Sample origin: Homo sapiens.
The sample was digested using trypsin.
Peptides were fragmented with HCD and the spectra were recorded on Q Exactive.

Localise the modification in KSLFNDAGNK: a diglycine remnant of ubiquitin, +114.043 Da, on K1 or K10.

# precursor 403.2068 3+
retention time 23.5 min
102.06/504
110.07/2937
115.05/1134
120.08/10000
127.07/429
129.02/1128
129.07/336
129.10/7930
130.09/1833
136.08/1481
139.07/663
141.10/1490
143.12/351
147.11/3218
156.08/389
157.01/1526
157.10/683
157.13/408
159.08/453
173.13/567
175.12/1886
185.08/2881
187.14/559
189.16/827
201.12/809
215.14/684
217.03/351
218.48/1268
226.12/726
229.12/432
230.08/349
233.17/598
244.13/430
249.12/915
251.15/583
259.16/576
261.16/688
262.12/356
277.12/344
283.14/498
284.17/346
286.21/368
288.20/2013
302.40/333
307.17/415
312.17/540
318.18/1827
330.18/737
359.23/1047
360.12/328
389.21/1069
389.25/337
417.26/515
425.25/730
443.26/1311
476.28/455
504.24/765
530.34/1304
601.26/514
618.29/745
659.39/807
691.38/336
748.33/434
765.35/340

Result: site K1, K[GG]SLFNDAGNK. On the basis of y1 at 147.11, y3 at 318.18 and b3 at 443.26, the site that fits is K1, not K10.

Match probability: 99%
Assigned peaks: [(120.08, "Imm-F"), (129.10, "y1-18"), (130.09, "y1-17"), (147.11, "y1"), (244.13, "y2-17"), (261.16, "y2"), (312.17, "b2-18"), (318.18, "y3"), (330.18, "b2"), (389.21, "y4"), (425.25, "b3-18"), (443.26, "b3"), (504.24, "y5"), (601.26, "y6-17"), (618.29, "y6"), (748.33, "y7-17"), (765.35, "y7")]